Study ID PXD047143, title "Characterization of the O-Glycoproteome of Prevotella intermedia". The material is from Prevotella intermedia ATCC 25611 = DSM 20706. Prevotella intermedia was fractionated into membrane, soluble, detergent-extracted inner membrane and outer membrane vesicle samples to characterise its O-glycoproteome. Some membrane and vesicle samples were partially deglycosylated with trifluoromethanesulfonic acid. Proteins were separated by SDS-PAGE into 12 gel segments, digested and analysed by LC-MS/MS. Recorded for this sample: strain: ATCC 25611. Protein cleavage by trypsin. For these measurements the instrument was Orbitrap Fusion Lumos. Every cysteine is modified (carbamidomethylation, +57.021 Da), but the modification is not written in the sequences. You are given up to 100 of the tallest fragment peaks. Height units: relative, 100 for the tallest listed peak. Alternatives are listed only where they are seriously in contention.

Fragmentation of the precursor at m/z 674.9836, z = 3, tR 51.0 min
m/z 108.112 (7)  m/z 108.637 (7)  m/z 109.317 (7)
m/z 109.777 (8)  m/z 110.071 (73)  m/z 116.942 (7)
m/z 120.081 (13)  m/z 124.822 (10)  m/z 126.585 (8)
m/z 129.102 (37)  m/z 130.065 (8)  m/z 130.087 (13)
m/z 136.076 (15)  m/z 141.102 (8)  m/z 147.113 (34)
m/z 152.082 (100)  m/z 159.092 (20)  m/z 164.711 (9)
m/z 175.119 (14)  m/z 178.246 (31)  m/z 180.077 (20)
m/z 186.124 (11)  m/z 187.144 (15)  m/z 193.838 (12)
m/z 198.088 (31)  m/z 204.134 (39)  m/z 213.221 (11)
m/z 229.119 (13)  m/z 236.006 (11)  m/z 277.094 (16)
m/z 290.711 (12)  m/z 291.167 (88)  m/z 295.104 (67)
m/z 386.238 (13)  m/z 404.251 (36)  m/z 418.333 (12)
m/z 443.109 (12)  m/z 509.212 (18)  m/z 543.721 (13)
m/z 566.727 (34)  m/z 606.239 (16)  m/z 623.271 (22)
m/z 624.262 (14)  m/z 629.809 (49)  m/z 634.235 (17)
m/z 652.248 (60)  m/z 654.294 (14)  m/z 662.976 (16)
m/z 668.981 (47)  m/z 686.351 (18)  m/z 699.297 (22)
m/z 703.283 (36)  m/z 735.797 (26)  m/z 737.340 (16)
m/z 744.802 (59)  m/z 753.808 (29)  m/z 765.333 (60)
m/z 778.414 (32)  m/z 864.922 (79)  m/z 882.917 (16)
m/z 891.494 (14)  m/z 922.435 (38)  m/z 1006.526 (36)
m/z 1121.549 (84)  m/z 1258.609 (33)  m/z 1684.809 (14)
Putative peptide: (carb)-HNGGGWLHDDLCTLLSGK, 80%; else anything else, 20%
Peak assignments: {"147.113": "y1", "204.134": "y2", "291.167": "y3", "404.251": "y4", "778.414": "y7", "891.494": "y8", "1006.526": "y9", "1121.549": "y10", "1258.609": "y11", "629.809": "y11²⁺", "686.351": "y12²⁺", "864.922": "y16²⁺", "765.333": "b7", "509.212": "b9²⁺", "566.727": "b10²⁺", "623.271": "b11²⁺", "703.283": "b12²⁺", "753.808": "b13²⁺", "129.102": "y1-H2O", "130.087": "y1-NH3", "186.124": "y2-H2O", "386.238": "y4-H2O", "744.802": "b13-H2O²⁺", "668.981": "prec-H2O³⁺", "229.119": "internal DL", "110.071": "imm H", "159.092": "imm W"}